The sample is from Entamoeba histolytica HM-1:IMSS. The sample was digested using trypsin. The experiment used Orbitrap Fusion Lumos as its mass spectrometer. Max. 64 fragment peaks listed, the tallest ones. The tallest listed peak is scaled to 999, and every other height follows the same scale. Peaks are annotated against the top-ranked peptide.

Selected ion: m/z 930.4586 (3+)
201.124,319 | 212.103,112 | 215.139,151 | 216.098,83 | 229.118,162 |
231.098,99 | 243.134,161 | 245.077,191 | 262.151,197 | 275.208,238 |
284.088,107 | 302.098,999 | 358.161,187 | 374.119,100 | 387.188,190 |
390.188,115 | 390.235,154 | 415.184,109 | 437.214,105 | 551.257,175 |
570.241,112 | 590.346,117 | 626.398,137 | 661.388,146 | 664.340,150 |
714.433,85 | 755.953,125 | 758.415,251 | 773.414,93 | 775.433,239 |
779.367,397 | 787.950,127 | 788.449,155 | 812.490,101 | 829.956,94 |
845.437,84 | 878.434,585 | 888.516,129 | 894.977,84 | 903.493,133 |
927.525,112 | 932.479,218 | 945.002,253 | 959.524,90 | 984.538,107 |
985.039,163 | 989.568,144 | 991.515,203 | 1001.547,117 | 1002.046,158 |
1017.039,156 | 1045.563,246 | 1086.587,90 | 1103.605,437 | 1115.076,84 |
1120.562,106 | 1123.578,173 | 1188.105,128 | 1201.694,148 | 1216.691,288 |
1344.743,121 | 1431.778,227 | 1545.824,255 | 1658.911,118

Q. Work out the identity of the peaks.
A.
275.208	y2 +KK
390.235	y3 +D
590.346	y5 +TV
661.388	y6 +A
775.433	y7 +N
888.516	y8 +L
989.568	y9 +T
1103.605	y10 +N
1216.691	y11 +I
1344.743	y12 +Q
1431.778	y13 +S
1545.824	y14 +N
773.414	y14++
1658.911	y15 +L
829.956	y15++
945.002	y17++ +TE
1001.547	y18++ +I
1123.578	y20++ +DE
1188.105	y21++ +E
302.098	b3 +GED
415.184	b4 +L
1086.587	y10-NH3
1115.076	y20-NH3++
284.088	b3-H2O
387.188	a4
201.124	int TV
215.139	int IT
216.098	int SQ
229.118	int DL
231.098	int TE
243.134	int LE
245.077	int ED
358.161	int EDL
374.119	int EDE
1002.046	y18++ M+1

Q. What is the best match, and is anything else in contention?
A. GEDLEDEITELNSQINTLNATVDKK (confidence 0.99)

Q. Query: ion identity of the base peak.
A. m/z 302.098 corresponds to b3, i.e. the first 3 residues (GED), charge 1+.

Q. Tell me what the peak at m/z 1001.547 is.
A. The peak at m/z 1001.547 belongs to y18++, i.e. the last 18 residues (ITELNSQINTLNATVDKK), charge 2+.

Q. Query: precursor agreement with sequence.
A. The expected m/z is 930.4611, making the error -2.7 ppm.